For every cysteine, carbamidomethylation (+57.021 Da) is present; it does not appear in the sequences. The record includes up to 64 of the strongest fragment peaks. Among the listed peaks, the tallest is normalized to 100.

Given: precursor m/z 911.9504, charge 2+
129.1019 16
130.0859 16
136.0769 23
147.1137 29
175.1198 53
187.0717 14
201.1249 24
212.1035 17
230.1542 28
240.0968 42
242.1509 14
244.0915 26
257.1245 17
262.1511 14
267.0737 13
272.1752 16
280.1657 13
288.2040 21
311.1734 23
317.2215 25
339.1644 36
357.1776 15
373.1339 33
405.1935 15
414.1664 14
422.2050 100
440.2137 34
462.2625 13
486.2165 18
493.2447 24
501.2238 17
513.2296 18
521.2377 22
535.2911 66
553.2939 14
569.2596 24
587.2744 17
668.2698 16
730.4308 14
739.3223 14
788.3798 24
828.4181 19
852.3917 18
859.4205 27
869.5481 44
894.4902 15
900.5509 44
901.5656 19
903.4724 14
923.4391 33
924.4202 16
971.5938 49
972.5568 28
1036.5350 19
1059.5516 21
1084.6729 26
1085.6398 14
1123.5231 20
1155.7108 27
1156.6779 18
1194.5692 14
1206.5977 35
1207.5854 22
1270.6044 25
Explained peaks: y1 = 175.1198 | a2 = 212.1035 | b2 = 240.0968 | a3 = 311.1734 | b3 = 339.1644 | b4-H2O = 422.2050 | b4 = 440.2137 | b5-H2O = 535.2911 | b5 = 553.2939 | y9 = 1123.5231 | y10 = 1270.6044
Candidate peptides:
1. (+27.99)-NPVTIFSLATNEM(+15.99)WR (prob. 0.35)
Precursor neutral mass: 1821.886 Da

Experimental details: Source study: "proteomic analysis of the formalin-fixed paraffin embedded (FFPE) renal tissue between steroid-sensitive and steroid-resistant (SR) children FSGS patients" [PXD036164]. The origin of the sample is Homo sapiens. The enzyme used for digestion was trypsin. Spectra were recorded on Q Exactive HF using HCD fragmentation.